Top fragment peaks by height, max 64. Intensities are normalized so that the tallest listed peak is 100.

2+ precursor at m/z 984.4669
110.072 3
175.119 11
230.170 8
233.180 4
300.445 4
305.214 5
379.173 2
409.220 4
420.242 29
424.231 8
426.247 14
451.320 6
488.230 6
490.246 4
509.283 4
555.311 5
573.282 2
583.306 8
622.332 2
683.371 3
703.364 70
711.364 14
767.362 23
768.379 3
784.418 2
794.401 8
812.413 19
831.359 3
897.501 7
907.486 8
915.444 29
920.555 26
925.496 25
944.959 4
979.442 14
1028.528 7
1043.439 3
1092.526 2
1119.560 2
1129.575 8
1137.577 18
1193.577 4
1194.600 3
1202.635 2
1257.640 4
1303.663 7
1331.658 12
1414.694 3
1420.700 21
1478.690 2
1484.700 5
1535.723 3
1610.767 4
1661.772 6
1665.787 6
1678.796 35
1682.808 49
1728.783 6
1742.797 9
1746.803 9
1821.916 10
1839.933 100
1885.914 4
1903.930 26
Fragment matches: y1 +R at 175.119, y4 +PAM(ox) at 490.246, y7 +GHM(ox) at 831.359, y9 +PD at 1043.439, b1 +(tmtpro)-D at 420.242, b2 +Y at 583.306, b3 +Q at 711.364, b4 +T at 812.413, b5 +L at 925.496, b7 +PD at 1137.577, b8 +G at 1194.600, b9 +H at 1331.658, b10 +M(ox) at 1478.690, y4-CH4SO at 426.247, y5-CH4SO at 573.282, y7-CH4SO at 767.362, y9-CH4SO at 979.442, y10-CH4SO at 1092.526, y11-CH4SO at 1193.577, y13-CH4SO at 1484.700, b4-H2O at 794.401, b5-H2O at 907.486, b7-H2O at 1119.560, b10-CH4SO at 1414.694, a2 at 555.311, a3 at 683.371, a4 at 784.418, a5 at 897.501, a9 at 1303.663, imm H at 110.072, intact tag at 305.214
Likeliest peptide: (tmtpro)-DYQTLPDGHM(ox)PAM(ox)R
ID confidence: 0.99
Other candidates: n/a
PTMs: a TMTpro tag on the N-terminus, oxidation on M10 and oxidation on M13
Formula: C77[13C]7H131N21[15N]2O27S2
Theoretical neutral mass: 1966.9202 Da
Matched intensity: 36%
Backbone bonds with an ion: 10 of 13
Species: Homo sapiens
Neutral mass: 1966.919 Da
Stretches of unproven order: P6-D7, P11-M13

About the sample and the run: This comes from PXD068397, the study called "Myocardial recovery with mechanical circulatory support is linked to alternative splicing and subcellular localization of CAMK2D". The sample originates from Homo sapiens. Digestion enzyme: trypsin. Measurements were performed with Q Exactive HF-X as the instrument. Processing: isotope clusters collapsed and converted to charge 1; other peaks left as measured.